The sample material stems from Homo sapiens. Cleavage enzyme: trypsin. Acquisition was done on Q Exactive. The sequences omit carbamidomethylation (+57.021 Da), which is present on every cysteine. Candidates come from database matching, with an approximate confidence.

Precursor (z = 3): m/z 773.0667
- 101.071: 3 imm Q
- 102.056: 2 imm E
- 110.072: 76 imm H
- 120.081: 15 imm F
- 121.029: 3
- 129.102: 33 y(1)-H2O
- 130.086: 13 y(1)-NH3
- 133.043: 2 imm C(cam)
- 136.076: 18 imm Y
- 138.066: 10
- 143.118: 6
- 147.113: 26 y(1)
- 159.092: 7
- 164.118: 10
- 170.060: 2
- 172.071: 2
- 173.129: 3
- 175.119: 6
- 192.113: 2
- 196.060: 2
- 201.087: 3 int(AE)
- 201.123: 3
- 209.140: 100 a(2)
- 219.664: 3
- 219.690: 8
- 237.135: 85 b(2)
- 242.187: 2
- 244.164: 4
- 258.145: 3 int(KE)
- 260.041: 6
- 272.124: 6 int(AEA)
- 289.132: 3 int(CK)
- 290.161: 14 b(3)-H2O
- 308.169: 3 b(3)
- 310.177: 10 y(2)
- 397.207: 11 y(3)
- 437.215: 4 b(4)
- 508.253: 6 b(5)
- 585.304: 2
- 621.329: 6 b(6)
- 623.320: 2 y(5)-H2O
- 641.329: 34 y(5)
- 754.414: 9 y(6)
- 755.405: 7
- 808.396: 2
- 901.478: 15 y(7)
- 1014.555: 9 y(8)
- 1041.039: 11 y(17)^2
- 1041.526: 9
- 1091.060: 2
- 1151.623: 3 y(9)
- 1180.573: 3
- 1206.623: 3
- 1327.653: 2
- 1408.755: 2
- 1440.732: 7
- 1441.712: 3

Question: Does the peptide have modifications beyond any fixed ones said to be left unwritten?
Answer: No.

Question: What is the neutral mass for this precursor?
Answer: (m/z − 1.00728) × 3 = 2316.178 Da.

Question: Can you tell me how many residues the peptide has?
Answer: Its length is 19 residues.

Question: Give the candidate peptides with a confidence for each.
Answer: HVAEAICKEQHLFLPFSYK [99%]

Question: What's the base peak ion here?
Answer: Peak m/z 209.140 -> a(2): the first 2 residues (HV), charge 1+, minus CO.

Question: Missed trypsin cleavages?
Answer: The peptide has 1, after K8.

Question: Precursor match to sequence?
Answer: The error is +2.5 ppm, given a calculated m/z of 773.0648.

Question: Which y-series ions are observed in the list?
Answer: y1, y2, y3, y5, y6, y7, y8, y9 and y17.